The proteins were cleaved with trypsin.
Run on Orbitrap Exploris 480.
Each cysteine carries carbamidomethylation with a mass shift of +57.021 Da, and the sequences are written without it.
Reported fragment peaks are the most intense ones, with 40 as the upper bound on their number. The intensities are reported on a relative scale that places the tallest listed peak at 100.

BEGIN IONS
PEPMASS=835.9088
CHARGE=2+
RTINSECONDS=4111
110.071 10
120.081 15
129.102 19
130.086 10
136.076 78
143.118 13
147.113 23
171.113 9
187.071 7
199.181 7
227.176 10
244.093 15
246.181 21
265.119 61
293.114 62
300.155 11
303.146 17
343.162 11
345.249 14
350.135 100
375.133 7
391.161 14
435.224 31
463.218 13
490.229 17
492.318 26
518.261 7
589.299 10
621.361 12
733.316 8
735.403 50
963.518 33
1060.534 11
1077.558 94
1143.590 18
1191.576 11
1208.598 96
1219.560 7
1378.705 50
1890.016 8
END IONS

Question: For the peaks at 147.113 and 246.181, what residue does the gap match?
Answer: The observed gap, 99.068, agrees with the residue mass of valine (V), 99.068.

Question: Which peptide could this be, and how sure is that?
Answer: {"YEGLMNEVNEFVVK": 0.99}

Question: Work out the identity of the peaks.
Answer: 147.113 y1 | 246.181 y2 | 345.249 y3 | 492.318 y4 | 621.361 y5 | 735.403 y6 | 963.518 y8 | 1077.558 y9 | 1208.598 y10 | 1378.705 y12 | 293.114 b2 | 350.135 b3 | 463.218 b4 | 129.102 y1-H2O | 130.086 y1-NH3 | 1060.534 y9-NH3 | 1191.576 y10-NH3 | 265.119 a2 | 435.224 a4 | 143.118 GL-CO internal | 171.113 GL internal | 187.071 EG internal | 244.093 NE internal | 300.155 EGL internal | 343.162 NEV internal | 375.133 MNE internal | 391.161 NEF internal | 490.229 VNEF internal | 120.081 imm(F) | 136.076 imm(Y)

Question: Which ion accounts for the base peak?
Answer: The identity of the m/z 350.135 peak is b3: the first 3 residues (YEG), charge 1+.

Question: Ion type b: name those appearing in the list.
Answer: b2, b3 and b4.

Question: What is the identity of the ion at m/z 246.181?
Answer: That's y2 at m/z 246.181, in other words the last 2 residues (VK), charge 1+.